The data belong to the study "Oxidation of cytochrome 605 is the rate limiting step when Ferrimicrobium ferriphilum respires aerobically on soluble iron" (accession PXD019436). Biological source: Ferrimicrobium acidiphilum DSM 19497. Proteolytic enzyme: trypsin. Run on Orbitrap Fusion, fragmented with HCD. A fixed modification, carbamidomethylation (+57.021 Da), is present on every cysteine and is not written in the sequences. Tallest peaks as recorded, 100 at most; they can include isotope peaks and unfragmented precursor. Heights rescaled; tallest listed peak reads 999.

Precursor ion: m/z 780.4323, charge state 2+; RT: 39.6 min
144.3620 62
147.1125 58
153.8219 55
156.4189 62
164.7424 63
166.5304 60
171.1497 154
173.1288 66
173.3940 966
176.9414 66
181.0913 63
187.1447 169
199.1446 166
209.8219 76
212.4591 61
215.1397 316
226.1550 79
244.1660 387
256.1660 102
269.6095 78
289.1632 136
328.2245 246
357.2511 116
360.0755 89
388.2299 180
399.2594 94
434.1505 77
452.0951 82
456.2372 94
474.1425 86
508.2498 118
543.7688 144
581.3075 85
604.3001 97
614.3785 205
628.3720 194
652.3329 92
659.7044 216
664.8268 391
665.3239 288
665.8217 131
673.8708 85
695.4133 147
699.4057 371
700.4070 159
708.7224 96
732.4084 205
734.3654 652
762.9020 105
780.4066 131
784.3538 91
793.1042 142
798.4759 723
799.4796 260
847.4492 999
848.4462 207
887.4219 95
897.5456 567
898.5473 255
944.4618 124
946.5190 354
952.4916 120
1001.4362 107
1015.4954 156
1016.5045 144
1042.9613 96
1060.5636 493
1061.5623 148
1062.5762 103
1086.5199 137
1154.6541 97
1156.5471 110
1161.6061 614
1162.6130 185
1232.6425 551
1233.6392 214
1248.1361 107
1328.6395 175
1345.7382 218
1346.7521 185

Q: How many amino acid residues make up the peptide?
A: 14 residues in total.

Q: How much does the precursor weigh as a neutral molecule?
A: 1558.850 Da, calculated as (m/z − 1.00728) × 2.

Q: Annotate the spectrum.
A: y2+ at 289.16 | y3+ at 388.23 | y6+ at 734.37 | y7+ at 847.45 | y8+ at 946.52 | y9+ at 1060.56 | y10+ at 1161.61 | y10++ at 581.31 | y11+ at 1232.64 | y12+ at 1345.74 | b2+ at 215.14 | b3+ at 328.22 | b4+ at 399.26 | b7-H2O+ at 695.41 | a2+ at 187.14 | y7+ isotope at 848.45 | y9+ isotope at 1061.56 | y10+ isotope at 1162.61 | y11+ isotope at 1233.64 | y12+ isotope at 1346.75

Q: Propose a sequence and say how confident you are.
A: TLLATNVLSCVVNR (very strong, 99%)

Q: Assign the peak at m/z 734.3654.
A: m/z 734.3654 is labelled y6+, which refers to the last 6 residues (SCVVNR), charge 1+.

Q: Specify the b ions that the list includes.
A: b2, b3 and b4.

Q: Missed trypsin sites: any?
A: No.